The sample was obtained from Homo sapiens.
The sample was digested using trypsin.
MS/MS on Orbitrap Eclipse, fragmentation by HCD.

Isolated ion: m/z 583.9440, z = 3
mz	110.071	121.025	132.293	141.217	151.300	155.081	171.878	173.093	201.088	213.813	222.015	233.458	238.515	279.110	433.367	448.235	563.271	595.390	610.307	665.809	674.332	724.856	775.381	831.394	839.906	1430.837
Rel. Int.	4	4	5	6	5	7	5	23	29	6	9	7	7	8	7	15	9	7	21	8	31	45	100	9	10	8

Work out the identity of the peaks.
173.093: a2; 201.088: b2; 448.235: y3; 563.271: y4; 610.307: y10 2+; 665.809: y11-NH3 2+; 674.332: y11 2+; 724.856: y12 2+; 775.381: y13 2+; 831.394: y14-NH3 2+; 839.906: y14 2+

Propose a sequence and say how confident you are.
AETTQARTEAQDLC[+57.0215]R (0.99)

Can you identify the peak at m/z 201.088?
You are looking at b2 at m/z 201.088, which corresponds to the first 2 residues (AE), charge 1+.